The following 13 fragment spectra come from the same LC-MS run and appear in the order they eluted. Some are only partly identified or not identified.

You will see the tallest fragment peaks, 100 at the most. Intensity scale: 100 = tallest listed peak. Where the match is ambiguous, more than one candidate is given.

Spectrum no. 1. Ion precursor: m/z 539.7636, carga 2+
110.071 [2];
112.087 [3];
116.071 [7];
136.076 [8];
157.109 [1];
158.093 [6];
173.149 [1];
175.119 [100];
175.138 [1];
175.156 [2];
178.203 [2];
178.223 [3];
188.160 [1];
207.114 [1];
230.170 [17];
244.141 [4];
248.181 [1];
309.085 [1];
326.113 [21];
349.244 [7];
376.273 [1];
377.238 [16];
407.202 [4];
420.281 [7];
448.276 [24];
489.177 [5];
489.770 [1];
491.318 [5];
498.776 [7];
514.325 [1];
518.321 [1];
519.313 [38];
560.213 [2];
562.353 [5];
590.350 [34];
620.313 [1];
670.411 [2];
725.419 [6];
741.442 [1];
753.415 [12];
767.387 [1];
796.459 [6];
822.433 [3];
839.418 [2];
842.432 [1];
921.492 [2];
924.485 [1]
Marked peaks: {"175.119": "y1", "326.113": "y2", "489.177": "y3", "560.213": "y4", "377.238": "b1", "448.276": "b2", "519.313": "b3", "590.350": "b4", "753.415": "b5", "157.109": "y1-H2O", "158.093": "y1-NH3", "309.085": "y2-NH3", "349.244": "a1", "420.281": "a2", "491.318": "a3", "562.353": "a4", "725.419": "a5", "112.087": "Imm-R-NH3", "136.076": "Imm-Y", "230.170": "tag ion"}
Peptide candidates: {"[TMT6plex]-FAAAYC[Trioxidation]R": "high"}
Precursor error: +1.0 ppm; Intensity explained: 84%; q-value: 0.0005; Protein's organism: Mus musculus; Order not fixed by the main ion series: none

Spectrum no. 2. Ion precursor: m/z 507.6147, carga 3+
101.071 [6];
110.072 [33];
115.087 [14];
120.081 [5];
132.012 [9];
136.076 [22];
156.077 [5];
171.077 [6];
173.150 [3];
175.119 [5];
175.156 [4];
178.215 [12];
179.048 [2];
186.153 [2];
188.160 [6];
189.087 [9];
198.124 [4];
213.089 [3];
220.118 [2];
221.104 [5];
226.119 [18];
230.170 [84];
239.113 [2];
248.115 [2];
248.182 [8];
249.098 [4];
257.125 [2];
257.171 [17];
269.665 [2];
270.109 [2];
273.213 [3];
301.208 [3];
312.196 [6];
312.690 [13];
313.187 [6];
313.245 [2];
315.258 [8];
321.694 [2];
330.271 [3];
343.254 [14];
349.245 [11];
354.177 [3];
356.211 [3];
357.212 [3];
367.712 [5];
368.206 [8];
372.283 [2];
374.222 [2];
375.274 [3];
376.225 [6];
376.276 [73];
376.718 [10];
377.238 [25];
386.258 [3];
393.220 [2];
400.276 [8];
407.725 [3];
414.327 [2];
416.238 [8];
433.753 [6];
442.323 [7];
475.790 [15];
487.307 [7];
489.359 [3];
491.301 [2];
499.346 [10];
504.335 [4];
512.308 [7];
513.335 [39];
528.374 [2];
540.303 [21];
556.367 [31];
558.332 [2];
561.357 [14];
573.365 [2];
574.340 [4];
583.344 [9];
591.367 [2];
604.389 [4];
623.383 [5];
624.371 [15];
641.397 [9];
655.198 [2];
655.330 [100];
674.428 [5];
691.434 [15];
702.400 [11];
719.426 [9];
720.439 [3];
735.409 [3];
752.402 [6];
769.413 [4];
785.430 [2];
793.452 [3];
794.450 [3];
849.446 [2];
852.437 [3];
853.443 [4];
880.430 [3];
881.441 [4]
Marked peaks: {"376.276": "y1", "513.335": "y2", "257.171": "y2++", "641.397": "y3", "433.753": "y5++", "377.238": "b1", "540.303": "b2", "655.330": "b3", "623.383": "y3-H2O", "624.371": "y3-NH3", "312.690": "y3-NH3++", "376.718": "y4-NH3++", "349.245": "a1", "512.308": "a2", "198.124": "internal PQ-CO", "213.089": "internal DP", "226.119": "internal PQ", "257.125": "internal QQ", "354.177": "internal PQQ", "101.071": "Imm-Q", "110.072": "Imm-H", "120.081": "Imm-F", "136.076": "Imm-Y", "230.170": "tag ion"}
Peptide candidates: {"[TMT6plex]-FYDPQQHK[TMT6plex]": "very high"}
Precursor error: +2.2 ppm; Intensity explained: 56%; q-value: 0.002; Protein's organism: Mus musculus; Order not fixed by the main ion series: P4-Q5

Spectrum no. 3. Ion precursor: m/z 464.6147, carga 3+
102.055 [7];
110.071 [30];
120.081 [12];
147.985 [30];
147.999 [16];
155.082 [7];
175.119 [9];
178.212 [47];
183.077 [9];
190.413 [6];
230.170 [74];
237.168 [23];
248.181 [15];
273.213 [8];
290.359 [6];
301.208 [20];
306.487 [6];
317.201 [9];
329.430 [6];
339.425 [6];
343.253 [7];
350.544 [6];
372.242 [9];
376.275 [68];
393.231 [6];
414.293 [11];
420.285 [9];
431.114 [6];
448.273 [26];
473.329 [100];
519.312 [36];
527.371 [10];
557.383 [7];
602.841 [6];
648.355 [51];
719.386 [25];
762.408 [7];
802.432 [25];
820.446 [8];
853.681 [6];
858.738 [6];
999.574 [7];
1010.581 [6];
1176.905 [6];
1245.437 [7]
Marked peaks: {"376.275": "y1", "473.329": "y2", "237.168": "y2++", "301.208": "b1", "448.273": "b2", "519.312": "b3", "648.355": "b4", "719.386": "b5", "820.446": "b6", "802.432": "b6-H2O", "273.213": "a1", "420.285": "a2", "102.055": "Imm-E", "120.081": "Imm-F", "230.170": "tag ion"}
Peptide candidates: {"[TMT6plex]-AFAEATVPK[TMT6plex]": "very high"}
Precursor error: -0.2 ppm; Intensity explained: 61%; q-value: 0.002; Protein's organism: Mus musculus; Order not fixed by the main ion series: none

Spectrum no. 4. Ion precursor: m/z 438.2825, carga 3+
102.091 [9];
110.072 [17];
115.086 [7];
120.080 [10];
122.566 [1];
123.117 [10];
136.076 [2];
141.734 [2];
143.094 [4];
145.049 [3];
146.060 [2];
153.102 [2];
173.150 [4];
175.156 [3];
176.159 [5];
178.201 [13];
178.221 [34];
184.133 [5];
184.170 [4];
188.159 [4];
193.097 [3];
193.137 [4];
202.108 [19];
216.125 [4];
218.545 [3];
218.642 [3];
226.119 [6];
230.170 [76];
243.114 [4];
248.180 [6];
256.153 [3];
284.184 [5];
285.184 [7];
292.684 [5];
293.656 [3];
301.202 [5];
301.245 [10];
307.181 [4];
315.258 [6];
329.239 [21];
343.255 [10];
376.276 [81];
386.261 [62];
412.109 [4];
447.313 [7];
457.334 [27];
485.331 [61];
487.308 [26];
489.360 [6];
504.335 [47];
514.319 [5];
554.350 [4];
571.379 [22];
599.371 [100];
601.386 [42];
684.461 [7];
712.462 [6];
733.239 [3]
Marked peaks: {"376.276": "y1", "504.335": "y2", "601.386": "y3", "329.239": "b1", "386.261": "b2", "485.331": "b3", "599.371": "b4", "712.462": "b5", "487.308": "y2-NH3", "292.684": "y3-NH3++", "301.245": "a1", "457.334": "a3", "571.379": "a4", "684.461": "a5", "226.119": "internal PQ", "230.170": "tag ion"}
Peptide candidates: {"[TMT6plex]-VGVNLPQK[TMT6plex]": "very high"}
Precursor error: -1.8 ppm; Intensity explained: 70%; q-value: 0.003; Order not fixed by the main ion series: none

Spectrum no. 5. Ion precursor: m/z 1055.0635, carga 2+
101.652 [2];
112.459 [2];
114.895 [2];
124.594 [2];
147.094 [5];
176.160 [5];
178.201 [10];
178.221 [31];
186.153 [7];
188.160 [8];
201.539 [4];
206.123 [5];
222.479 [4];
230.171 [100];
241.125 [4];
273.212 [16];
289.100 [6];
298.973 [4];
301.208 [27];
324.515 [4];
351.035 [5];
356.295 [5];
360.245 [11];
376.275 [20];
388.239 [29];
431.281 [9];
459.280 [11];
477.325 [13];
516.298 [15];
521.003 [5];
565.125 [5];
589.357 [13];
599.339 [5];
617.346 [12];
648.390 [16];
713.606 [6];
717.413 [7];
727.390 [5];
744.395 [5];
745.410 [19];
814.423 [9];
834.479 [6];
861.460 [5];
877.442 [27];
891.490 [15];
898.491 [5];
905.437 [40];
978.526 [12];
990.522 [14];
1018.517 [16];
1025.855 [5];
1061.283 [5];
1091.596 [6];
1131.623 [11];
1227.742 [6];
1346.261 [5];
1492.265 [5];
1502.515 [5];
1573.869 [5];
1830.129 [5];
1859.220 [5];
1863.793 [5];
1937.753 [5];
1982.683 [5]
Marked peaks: {"376.275": "y1", "477.325": "y2", "648.390": "y4", "834.479": "y5", "891.490": "y6", "978.526": "y7", "1091.596": "y8", "861.460": "y14++", "301.208": "b1", "388.239": "b2", "459.280": "b3", "516.298": "b4", "617.346": "b5", "745.410": "b6", "905.437": "b7", "1018.517": "b8", "1131.623": "b9", "599.339": "b5-H2O", "727.390": "b6-H2O", "273.212": "a1", "360.245": "a2", "431.281": "a3", "589.357": "a5", "717.413": "a6", "877.442": "a7", "990.522": "a8", "289.100": "internal QC[Carbamidomethyl]", "230.171": "tag ion"}
Peptide candidates: {"[TMT6plex]-ASAGTQC[Carbamidomethyl]LISGWGNTK[TMT6plex]": "very high"}
Precursor error: +1.6 ppm; Intensity explained: 70%; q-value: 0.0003; Protein's organism: Bos taurus; Order not fixed by the main ion series: G13-N14

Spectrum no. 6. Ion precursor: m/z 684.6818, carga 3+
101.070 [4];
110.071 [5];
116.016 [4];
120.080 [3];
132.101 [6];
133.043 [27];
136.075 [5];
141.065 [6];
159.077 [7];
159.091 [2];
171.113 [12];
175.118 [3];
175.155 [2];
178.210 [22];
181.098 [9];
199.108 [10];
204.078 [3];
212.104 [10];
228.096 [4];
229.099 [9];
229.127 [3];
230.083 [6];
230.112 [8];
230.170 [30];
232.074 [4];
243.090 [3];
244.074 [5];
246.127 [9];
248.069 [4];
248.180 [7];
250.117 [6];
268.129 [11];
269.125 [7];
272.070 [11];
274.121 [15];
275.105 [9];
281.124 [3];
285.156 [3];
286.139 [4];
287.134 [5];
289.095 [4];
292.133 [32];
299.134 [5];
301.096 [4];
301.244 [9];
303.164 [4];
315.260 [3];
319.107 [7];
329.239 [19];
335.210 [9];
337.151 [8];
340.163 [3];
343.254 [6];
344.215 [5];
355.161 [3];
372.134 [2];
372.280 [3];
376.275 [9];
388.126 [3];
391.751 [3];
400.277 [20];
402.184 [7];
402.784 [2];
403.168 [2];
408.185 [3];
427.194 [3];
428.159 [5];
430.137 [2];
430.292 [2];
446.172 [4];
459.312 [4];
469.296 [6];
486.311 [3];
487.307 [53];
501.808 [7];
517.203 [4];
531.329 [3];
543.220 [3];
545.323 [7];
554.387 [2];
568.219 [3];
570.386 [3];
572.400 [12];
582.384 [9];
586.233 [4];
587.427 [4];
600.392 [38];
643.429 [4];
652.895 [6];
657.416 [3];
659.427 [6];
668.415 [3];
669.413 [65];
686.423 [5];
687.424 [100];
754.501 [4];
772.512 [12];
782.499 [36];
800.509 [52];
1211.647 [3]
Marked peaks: {"132.101": "y1", "292.133": "y2", "329.239": "b1", "400.277": "b2", "487.307": "b3", "600.392": "b4", "687.424": "b5", "800.509": "b6", "274.121": "y2-H2O", "402.184": "y3-H2O", "403.168": "y3-NH3", "469.296": "b3-H2O", "582.384": "b4-H2O", "669.413": "b5-H2O", "782.499": "b6-H2O", "301.244": "a1", "372.280": "a2", "459.312": "a3", "572.400": "a4", "659.427": "a5", "772.512": "a6", "141.065": "internal AS-H2O", "159.077": "internal AS", "171.113": "internal PT-CO", "181.098": "internal PT-H2O", "199.108": "internal PT", "204.078": "internal C[Carbamidomethyl]A-CO", "212.104": "internal TQ-H2O", "230.112": "internal TQ", "232.074": "internal C[Carbamidomethyl]A", "248.069": "internal SC[Carbamidomethyl]", "268.129": "internal PTS-H2O", "269.125": "internal GTQ-H2O", "286.139": "internal PTS", "287.134": "internal GTQ", "289.095": "internal QC[Carbamidomethyl]", "301.096": "internal SC[Carbamidomethyl]A-H2O", "319.107": "internal SC[Carbamidomethyl]A", "446.172": "internal PTSC[Carbamidomethyl]", "101.070": "Imm-Q", "133.043": "Imm-C(cam)", "230.170": "tag ion"}
Peptide candidates: {"[TMT6plex]-VASISLPTSC[Carbamidomethyl]ASAGTQC[Carbamidomethyl]L": "high"}
Precursor error: +0.3 ppm; Intensity explained: 72%; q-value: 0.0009; Protein's organism: Bos taurus; Order not fixed by the main ion series: P7-Q16

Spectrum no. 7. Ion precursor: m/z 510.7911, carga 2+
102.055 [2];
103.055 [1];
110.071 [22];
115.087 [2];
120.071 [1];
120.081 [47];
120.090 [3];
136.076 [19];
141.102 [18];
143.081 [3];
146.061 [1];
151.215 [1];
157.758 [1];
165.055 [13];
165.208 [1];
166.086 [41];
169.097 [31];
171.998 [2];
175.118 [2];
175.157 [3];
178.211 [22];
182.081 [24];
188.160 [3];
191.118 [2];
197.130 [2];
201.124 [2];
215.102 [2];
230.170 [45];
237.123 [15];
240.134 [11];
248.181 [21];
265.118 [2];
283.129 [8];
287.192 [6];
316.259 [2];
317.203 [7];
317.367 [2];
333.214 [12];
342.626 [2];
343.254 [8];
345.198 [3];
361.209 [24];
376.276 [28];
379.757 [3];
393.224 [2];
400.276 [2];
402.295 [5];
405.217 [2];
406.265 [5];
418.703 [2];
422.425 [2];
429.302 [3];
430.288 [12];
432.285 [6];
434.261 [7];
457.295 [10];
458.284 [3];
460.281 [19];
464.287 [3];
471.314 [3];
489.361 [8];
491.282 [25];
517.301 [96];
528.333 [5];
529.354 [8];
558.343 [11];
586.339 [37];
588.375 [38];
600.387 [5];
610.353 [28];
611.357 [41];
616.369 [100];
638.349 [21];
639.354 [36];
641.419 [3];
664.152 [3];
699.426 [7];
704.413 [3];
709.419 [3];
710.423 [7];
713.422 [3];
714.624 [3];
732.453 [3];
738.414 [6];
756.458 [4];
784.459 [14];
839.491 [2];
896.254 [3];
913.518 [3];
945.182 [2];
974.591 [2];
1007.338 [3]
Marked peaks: {"166.086": "y1", "237.123": "y2", "405.217": "y4", "361.209": "b1", "460.281": "b2", "517.301": "b3", "616.369": "b4", "713.422": "b5", "784.459": "b6", "333.214": "a1", "432.285": "a2", "588.375": "a4", "240.134": "internal PAA", "120.081": "Imm-F", "230.170": "tag ion"}
Peptide candidates: {"[TMT6plex]-MVGVPAAF": "very high"}
Precursor error: -0.0 ppm; Intensity explained: 43%; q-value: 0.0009; Protein's organism: Mus musculus; Order not fixed by the main ion series: none

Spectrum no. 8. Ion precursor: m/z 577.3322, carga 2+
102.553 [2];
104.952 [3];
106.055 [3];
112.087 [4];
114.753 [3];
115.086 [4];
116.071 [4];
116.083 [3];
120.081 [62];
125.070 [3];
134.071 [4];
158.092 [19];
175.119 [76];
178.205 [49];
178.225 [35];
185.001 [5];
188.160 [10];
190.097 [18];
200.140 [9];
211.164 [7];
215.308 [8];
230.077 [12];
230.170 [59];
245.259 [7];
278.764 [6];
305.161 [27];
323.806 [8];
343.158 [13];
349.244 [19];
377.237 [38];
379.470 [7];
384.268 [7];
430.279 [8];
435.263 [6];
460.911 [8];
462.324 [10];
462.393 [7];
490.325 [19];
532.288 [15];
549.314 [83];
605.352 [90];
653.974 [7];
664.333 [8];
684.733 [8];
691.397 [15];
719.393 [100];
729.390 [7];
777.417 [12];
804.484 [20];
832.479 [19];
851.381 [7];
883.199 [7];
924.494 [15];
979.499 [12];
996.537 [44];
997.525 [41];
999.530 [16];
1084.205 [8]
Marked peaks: {"175.119": "y1", "549.314": "y4", "664.333": "y5", "777.417": "y6", "377.237": "b1", "490.325": "b2", "605.352": "b3", "719.393": "b4", "832.479": "b5", "158.092": "y1-NH3", "305.161": "y2-NH3", "532.288": "y4-NH3", "349.244": "a1", "462.324": "a2", "691.397": "a4", "804.484": "a5", "230.077": "internal DN", "112.087": "Imm-R-NH3", "120.081": "Imm-F", "230.170": "tag ion"}
Peptide candidates: {"[TMT6plex]-FIDNIFR": "very high"}
Precursor error: +0.4 ppm; Intensity explained: 63%; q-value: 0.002; Protein's organism: Mus musculus; Order not fixed by the main ion series: none

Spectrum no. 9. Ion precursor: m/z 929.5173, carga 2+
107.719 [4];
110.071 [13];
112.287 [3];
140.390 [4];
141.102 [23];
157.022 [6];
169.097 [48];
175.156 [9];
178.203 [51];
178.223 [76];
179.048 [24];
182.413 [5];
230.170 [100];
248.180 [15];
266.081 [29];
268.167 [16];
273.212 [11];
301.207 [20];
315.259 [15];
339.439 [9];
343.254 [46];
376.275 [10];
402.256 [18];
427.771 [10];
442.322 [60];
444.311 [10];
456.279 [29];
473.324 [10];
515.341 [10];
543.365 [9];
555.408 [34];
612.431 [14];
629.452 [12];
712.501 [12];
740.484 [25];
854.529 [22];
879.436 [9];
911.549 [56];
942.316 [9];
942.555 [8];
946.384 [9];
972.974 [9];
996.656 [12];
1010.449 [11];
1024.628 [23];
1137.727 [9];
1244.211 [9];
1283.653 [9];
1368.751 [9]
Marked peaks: {"179.048": "y1", "266.081": "y2", "343.254": "b1", "442.322": "b2", "555.408": "b3", "612.431": "b4", "740.484": "b5", "854.529": "b6", "911.549": "b7", "1024.628": "b8", "1137.727": "b9", "315.259": "a1", "268.167": "internal PAV", "230.170": "tag ion"}
Peptide candidates: {"[TMT6plex]-LVIGQNGILSTPAVSC[Carbamidomethyl]": "very high"}
Precursor error: -1.7 ppm; Intensity explained: 48%; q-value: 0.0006; Protein's organism: Mus musculus; Order not fixed by the main ion series: S10-V14

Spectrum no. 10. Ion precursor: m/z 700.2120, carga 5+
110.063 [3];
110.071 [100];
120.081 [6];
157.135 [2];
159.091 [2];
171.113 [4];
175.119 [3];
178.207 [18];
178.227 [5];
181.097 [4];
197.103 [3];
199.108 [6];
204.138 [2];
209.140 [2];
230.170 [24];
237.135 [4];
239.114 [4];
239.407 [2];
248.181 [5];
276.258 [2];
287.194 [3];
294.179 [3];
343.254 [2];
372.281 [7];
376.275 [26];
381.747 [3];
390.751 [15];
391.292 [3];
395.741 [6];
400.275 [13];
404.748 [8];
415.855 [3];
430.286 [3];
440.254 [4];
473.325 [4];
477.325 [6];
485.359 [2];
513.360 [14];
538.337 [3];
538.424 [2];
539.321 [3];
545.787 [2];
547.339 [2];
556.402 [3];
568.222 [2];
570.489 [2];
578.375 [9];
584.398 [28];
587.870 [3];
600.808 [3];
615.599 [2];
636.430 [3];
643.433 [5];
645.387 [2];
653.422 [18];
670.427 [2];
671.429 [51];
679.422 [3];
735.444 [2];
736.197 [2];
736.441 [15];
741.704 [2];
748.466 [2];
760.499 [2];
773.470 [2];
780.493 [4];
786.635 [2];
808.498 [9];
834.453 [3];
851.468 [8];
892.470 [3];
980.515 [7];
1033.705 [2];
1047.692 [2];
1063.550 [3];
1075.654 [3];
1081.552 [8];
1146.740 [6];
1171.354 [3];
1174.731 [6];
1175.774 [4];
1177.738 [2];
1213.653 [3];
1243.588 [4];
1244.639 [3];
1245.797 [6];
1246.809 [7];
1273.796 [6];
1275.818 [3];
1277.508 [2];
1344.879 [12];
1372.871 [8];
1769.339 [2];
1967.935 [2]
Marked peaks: {"376.275": "y1", "477.325": "y2", "578.375": "y3", "679.422": "y4", "736.441": "y5", "851.468": "y6", "980.515": "y7", "1081.552": "y8", "287.194": "b1", "400.275": "b2", "513.360": "b3", "584.398": "b4", "671.429": "b5", "808.498": "b6", "404.748": "b6++", "834.453": "y6-NH3", "1063.550": "y8-H2O", "600.808": "y9-H2O++", "653.422": "b5-H2O", "395.741": "b6-H2O++", "372.281": "a2", "485.359": "a3", "556.402": "a4", "643.433": "a5", "780.493": "a6", "171.113": "internal GL", "181.097": "internal PT-H2O", "199.108": "internal PT", "209.140": "internal HV-CO", "237.135": "internal HV", "239.114": "internal HT", "440.254": "internal PTLQ", "539.321": "internal PTLQV", "110.071": "Imm-H", "230.170": "tag ion"}
Peptide candidates: {"[TMT6plex]-GILASHVPTLQVLRPGLVVVHTEDGTTTK[TMT6plex]": "very high"}
Precursor error: +1.5 ppm; Intensity explained: 65%; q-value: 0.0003; Protein's organism: Mus musculus; Order not fixed by the main ion series: V7-H21

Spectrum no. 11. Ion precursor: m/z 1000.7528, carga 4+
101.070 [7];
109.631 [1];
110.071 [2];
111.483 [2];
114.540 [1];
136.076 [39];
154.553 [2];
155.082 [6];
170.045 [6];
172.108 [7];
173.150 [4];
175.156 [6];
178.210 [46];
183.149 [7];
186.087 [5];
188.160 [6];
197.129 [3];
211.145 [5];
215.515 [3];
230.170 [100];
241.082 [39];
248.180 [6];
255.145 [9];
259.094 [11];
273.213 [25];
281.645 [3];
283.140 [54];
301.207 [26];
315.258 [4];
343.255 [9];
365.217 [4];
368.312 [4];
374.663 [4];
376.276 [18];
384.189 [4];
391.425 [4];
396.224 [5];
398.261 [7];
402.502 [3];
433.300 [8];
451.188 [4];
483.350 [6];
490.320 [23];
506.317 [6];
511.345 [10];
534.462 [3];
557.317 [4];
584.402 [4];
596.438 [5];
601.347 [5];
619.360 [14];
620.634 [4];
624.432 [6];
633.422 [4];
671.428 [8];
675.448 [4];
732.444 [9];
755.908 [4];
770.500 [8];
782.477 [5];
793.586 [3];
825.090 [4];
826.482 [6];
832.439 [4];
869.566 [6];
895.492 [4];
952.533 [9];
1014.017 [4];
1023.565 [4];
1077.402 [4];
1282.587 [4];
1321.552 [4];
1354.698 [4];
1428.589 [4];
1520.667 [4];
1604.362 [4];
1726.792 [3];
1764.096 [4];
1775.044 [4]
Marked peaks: {"376.276": "y1", "433.300": "y2", "490.320": "y3", "619.360": "y4", "732.444": "y5", "895.492": "y6", "952.533": "y7", "1023.565": "y8", "301.207": "b1", "398.261": "b2", "511.345": "b3", "624.432": "b4", "826.482": "b6", "601.347": "y4-H2O", "273.213": "a1", "483.350": "a3", "596.438": "a4", "283.140": "internal PGQ", "396.224": "internal PGQI", "101.070": "Imm-Q", "136.076": "Imm-Y", "230.170": "tag ion"}
Peptide candidates: {"[TMT6plex]-APILSDSSC[Carbamidomethyl]K[TMT6plex]SAYPGQITSN[Deamidated]MFC[Carbamidomethyl]AGYLEGGK[TMT6plex] isolated at M+2": "moderate", "[TMT6plex]-APILSDSSC[Carbamidomethyl]K[TMT6plex]SAYPGQ[Deamidated]ITSNMFC[Carbamidomethyl]AGYLEGGK[TMT6plex] isolated at M+2": "very low", "[TMT6plex]-APILSDSSC[Carbamidomethyl]K[TMT6plex]SAYPGQITSNMFC[Carbamidomethyl]AGYLEGGK[TMT6plex] isolated at M+3": "very low"}
Protein's organism: Bos taurus

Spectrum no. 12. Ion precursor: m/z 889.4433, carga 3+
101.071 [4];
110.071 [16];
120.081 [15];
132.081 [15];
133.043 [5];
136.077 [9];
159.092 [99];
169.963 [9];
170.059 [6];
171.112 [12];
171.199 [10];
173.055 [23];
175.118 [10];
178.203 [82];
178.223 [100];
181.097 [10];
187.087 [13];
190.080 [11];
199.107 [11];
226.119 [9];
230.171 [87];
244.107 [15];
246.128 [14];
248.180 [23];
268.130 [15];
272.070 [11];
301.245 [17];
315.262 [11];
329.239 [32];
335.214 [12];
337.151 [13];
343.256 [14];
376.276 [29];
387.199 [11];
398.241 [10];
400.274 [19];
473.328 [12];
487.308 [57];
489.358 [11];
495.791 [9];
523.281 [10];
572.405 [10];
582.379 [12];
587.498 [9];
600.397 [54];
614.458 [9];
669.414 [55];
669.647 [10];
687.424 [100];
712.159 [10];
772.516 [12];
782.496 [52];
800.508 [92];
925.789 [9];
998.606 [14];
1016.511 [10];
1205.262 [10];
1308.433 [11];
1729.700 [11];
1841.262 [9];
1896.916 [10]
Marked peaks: {"190.080": "y2", "329.239": "b1", "400.274": "b2", "487.308": "b3", "600.397": "b4", "687.424": "b5", "800.508": "b6", "998.606": "b8", "173.055": "y2-NH3", "582.379": "b4-H2O", "669.414": "b5-H2O", "782.496": "b6-H2O", "301.245": "a1", "772.516": "a6", "171.112": "internal PT-CO", "181.097": "internal PT-H2O", "199.107": "internal PT", "244.107": "internal GW", "101.071": "Imm-Q", "133.043": "Imm-C(cam)", "159.092": "Imm-W", "230.171": "tag ion"}
Peptide candidates: {"[TMT6plex]-VASISLPTSC[Carbamidomethyl]ASAGTQC[Carbamidomethyl]LISGWGN": "high"}
Precursor error: +1.4 ppm; Intensity explained: 56%; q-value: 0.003; Protein's organism: Bos taurus; Order not fixed by the main ion series: P7-T8, S9-W22, G23-N24

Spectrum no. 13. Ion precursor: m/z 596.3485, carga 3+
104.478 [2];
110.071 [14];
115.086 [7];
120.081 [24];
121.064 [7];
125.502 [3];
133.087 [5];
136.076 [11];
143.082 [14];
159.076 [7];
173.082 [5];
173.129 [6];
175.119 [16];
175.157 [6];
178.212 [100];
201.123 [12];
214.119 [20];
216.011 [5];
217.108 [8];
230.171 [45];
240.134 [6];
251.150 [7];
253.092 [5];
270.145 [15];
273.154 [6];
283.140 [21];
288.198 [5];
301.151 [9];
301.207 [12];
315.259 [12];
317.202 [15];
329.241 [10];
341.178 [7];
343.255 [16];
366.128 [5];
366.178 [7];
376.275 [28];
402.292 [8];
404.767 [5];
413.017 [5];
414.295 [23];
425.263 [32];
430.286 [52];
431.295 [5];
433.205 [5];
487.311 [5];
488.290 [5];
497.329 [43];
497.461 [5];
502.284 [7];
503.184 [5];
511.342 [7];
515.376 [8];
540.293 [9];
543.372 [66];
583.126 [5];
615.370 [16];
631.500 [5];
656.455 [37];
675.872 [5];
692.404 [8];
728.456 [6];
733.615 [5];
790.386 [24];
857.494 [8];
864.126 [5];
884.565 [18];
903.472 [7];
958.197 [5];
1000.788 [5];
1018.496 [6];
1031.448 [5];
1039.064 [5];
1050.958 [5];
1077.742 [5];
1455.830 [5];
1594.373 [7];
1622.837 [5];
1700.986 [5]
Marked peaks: {"175.119": "y1", "425.263": "y3", "540.293": "y4", "790.386": "y6", "903.472": "y7", "1018.496": "y8", "317.202": "b1", "430.286": "b2", "543.372": "b3", "656.455": "b4", "884.565": "b6", "402.292": "a2", "515.376": "a3", "366.128": "internal SYN[Deamidated]", "366.178": "internal N[Deamidated]HL", "110.071": "Imm-H", "136.076": "Imm-Y", "230.171": "tag ion"}
Peptide candidates: {"[TMT6plex]-SLILLDLSYN[Deamidated]HLR": "very high"}
Precursor error: +2.5 ppm; Intensity explained: 38%; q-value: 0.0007; Protein's organism: Mus musculus; Order not fixed by the main ion series: S8-Y9, H11-L12

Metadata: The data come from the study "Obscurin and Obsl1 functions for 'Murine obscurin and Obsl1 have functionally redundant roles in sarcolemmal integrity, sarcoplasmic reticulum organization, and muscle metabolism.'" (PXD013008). Biological source: Mus musculus. Experimental condition: run type: fraction series; material: soleus muscle. Enzyme used for proteolysis: trypsin. For these measurements the instrument was LTQ Orbitrap Elite and fragmentation was done by HCD.